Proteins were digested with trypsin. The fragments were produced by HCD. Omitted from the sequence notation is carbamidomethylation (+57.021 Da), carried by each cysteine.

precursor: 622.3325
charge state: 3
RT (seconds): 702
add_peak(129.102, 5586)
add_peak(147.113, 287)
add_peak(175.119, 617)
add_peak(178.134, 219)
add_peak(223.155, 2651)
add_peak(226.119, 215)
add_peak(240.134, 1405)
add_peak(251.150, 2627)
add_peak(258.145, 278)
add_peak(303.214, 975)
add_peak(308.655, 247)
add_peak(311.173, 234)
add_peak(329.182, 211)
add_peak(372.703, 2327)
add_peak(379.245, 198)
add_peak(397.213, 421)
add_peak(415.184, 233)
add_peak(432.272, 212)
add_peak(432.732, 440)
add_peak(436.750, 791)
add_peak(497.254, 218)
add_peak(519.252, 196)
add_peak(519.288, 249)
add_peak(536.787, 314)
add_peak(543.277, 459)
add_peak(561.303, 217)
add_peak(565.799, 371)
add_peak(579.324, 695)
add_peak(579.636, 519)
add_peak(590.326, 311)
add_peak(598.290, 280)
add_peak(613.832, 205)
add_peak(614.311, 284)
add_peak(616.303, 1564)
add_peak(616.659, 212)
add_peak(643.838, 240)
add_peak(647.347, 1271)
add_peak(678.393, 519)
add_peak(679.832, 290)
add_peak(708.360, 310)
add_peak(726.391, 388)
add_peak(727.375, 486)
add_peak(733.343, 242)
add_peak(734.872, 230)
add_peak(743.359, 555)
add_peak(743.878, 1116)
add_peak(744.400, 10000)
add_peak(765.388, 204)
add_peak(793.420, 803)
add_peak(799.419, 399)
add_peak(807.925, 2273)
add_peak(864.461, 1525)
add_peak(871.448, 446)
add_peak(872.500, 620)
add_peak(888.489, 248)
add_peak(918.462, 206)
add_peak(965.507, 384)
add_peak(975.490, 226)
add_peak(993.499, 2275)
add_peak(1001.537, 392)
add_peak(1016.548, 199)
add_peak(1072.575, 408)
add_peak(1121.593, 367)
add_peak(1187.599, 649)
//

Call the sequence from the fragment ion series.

Since the precursor at m/z 622.3325 has charge 3+, its neutral mass is 1863.976 Da.

y ladder from the C-terminus, baseline water + proton = 19.018:
y1 147.113: +128.095 = K
y2 303.214: +156.101 = R
y4 519.288: +216.074 = a mass that would fit D + T, or E + S
y5 590.326: +71.038 = A
y6 647.347: +57.021 = G
y7 744.400: +97.053 = P
y8 872.500: +128.100 = K
y9 1001.537: +129.037 = E
y10 1072.575: +71.038 = A
y11 1187.599: +115.024 = D
Difference between MH+ and the last y ion: 677.38 = an open gap

b ladder, starting at 1.007 for a proton, read from the N-terminus:
b2 251.150: +250.143 = a mass that would fit H + L/I
b3 379.245: +128.095 = K
b5 579.324: +200.079 = a mass that would fit A + E
b6 678.393: +99.069 = V
b7 793.420: +115.027 = D
b8 864.461: +71.041 = A
b9 993.499: +129.038 = E
b10 1121.593: +128.094 = K

Together the steps give (250.143 Da)K(200.079 Da)VDAEKPGA(216.074 Da)RK, with each open stretch written as its mass.

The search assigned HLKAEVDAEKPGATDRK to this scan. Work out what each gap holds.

250.143 = HL (calculated 250.143)
200.079 = AE (calculated 200.080)
216.074 = TD (calculated 216.075)
Calculated mass 1863.980 Da; observed 1863.976 Da.

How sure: almost certain, 99%
Fragment matches:
y1-H2O	129.10
y1	147.11
a2	223.16
int(PGA)	226.12
int(EK-H2O)	240.13
b2	251.15
int(EK)	258.15
y2	303.21
int(KAE-H2O)	311.17
int(KAE)	329.18
y7²⁺	372.70
b3	379.25
b7²⁺	397.21
int(AEVD)	415.18
b4-H2O	432.27
b8²⁺	432.73
y8²⁺	436.75
b9²⁺	497.25
y4	519.29
y10²⁺	536.79
b10²⁺	561.30
b5	579.32
y5	590.33
int(PGATDR)	598.29
precursor-NH3³⁺	616.66
y12²⁺	643.84
y6	647.35
b6	678.39
y13²⁺	708.36
y7-H2O	726.39
y7-NH3	727.38
y14-H2O²⁺	734.87
y14²⁺	743.88
y7	744.40
b7	793.42
y15-NH3²⁺	799.42
y15²⁺	807.93
b8	864.46
y8	872.50
a9	965.51
b9-H2O	975.49
b9	993.50
y9	1001.54
y10	1072.58
b10	1121.59
y11	1187.60